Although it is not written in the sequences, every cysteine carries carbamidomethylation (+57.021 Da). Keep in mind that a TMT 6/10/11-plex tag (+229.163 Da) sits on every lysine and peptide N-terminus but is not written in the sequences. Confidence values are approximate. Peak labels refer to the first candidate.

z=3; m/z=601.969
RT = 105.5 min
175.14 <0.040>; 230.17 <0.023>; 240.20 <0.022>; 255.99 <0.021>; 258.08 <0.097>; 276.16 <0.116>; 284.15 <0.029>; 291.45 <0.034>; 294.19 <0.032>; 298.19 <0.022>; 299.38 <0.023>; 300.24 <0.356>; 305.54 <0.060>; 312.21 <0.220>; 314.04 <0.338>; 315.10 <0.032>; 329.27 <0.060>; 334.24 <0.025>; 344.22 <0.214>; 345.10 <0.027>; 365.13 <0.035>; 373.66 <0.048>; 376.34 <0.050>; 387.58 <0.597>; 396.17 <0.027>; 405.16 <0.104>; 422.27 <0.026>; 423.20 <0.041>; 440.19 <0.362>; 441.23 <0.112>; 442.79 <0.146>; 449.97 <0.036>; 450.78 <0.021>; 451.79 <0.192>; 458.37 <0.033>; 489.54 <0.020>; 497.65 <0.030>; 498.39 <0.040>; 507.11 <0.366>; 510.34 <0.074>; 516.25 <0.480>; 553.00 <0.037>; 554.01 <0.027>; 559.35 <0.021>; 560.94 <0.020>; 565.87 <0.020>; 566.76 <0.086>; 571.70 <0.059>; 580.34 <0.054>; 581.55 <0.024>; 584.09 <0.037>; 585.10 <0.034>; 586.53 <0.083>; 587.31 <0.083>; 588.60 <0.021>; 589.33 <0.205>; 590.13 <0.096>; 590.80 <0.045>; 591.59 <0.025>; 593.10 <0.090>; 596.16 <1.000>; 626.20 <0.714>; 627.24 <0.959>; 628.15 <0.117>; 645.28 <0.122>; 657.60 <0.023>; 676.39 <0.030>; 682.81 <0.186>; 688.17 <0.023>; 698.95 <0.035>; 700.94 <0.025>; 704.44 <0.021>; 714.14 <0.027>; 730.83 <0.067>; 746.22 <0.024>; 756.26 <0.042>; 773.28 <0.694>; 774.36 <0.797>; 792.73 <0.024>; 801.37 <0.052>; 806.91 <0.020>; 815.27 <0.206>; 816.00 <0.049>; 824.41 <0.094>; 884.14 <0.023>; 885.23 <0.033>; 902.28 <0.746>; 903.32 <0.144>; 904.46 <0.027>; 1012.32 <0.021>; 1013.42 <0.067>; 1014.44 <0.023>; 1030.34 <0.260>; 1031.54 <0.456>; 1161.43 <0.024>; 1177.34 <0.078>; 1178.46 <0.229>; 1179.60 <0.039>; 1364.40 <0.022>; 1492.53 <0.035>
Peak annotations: 175.14 [y_1 +R]; 312.21 [y_2 +H]; 440.19 [y_3 +Q]; 626.20 [y_4 +W]; 773.28 [y_5 +F]; 387.58 [y_5^2]; 902.28 [y_6 +E]; 1030.34 [y_7 +Q]; 589.33 [y_8^2 +F]; 730.83 [y_10^2 +PW]; 627.24 [b_3 +NPW]; 774.36 [b_4 +F]; 1031.54 [b_6 +QE]; 516.25 [b_6^2]; 1178.46 [b_7 +F]; 1492.53 [b_9 +WQ]; 815.27 [b_10^2 +H]; 1161.43 [b_7-17]; 314.04 [b_3^2 or y_4^2]; 344.22 [b_1 or y_7^3]; 442.79 [b_5-18^2 or y_6-18^2]; 451.79 [y_6^2 or b_5^2]; 682.81 [b_8^2 or y_9^2]; 596.16 [p-18^3]; 628.15 [b_3+i]; 903.32 [y_6+i]; 1179.60 [b_7+i]
Peptide matches:
  NPWFQEFWQHR | 0.99
PTMs: only the fixed ones
Calculated monoisotopic mass: 1802.8844 Da
Intensity explained: 71%
Protein's organism: Mus musculus
Residues the ladder does not order: P2-W3

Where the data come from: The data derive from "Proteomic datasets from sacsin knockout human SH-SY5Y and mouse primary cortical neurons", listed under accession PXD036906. The biological material was derived from Mus musculus. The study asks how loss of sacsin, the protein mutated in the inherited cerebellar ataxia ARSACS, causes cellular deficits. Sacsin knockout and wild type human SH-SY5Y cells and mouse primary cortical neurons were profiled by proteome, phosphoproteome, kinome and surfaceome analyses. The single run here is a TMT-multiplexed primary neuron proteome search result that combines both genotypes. The peptides result from digestion with trypsin. MS2 fragmentation method: CID. Fragment masses are of low resolution, good to about 0.5 m/z.